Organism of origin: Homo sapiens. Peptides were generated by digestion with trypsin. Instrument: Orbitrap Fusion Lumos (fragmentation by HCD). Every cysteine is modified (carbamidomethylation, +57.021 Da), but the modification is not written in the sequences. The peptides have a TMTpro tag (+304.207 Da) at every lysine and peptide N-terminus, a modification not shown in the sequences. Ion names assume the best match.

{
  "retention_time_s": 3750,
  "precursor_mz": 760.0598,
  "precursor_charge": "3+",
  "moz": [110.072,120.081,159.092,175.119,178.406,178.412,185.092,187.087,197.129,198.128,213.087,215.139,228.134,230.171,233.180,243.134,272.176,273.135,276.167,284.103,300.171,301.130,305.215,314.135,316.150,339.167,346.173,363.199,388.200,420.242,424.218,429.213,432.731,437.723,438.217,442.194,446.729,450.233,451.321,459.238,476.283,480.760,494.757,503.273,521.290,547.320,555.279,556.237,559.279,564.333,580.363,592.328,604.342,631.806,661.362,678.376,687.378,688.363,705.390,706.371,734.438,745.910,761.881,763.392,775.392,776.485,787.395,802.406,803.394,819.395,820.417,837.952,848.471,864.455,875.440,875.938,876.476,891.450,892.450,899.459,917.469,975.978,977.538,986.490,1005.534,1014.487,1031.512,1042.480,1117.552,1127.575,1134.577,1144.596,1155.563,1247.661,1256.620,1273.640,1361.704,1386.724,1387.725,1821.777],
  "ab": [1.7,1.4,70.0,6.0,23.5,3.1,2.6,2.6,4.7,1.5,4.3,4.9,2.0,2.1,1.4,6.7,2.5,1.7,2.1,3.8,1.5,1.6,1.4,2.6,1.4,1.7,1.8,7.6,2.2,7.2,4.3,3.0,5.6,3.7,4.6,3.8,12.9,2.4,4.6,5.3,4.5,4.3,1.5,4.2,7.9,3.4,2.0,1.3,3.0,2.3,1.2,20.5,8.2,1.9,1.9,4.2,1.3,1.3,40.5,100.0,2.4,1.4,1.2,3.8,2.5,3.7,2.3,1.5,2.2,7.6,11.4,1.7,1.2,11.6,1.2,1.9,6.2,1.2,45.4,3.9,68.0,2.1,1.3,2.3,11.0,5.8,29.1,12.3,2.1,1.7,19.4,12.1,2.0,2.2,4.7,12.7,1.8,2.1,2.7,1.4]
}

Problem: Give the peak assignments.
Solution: 175.12: y1 +R, 276.17: y2 +T, 363.20: y3 +S, 476.28: y4 +I, 547.32: y5 +A, 604.34: y6 +G, 705.39: y7 +T, 820.42: y8 +D, 917.47: y9 +P, 459.24: y9^2+, 1031.51: y10 +N, 1144.60: y11 +I, 1273.64: y12 +E, 1386.72: y13 +L, 420.24: b1 +D, 521.29: b2 +T, 592.33: b3 +A, 706.37: b4 +N, 892.45: b5 +W, 1005.53: b6 +L, 1134.58: b7 +E, 1247.66: b8 +I, 1361.70: b9 +N, 346.17: y3-17, 687.38: y7-18, 802.41: y8-18, 803.39: y8-17, 899.46: y9-18, 450.23: y9-18^2+, 1014.49: y10-17, 1127.58: y11-17, 1256.62: y12-17, 688.36: b4-18, 1117.55: b7-17, 564.33: a3, 678.38: a4, 864.46: a5, 977.54: a6, 185.09: int(PD-28), 213.09: int(PD), 215.14: int(LE-28), 228.13: int(IN), 243.13: int(LE), 272.18: int(WL-28), 273.14: int(NW-28), 300.17: int(WL), 301.13: int(NW), 314.14: int(PDT), 429.21: int(WLE), 442.19: int(PDTGA), 555.28: int(PDTGAI), 159.09: imm(W), 305.22: whole tag, 1387.73: y13 isotope

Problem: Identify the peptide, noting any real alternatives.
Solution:
- DTANWLEINPDTGAISTR (almost certain, 99%)

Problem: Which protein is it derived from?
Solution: Cadherin-1 (CDH1, P12830), residues 528 to 545.

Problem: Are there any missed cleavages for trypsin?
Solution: None were missed.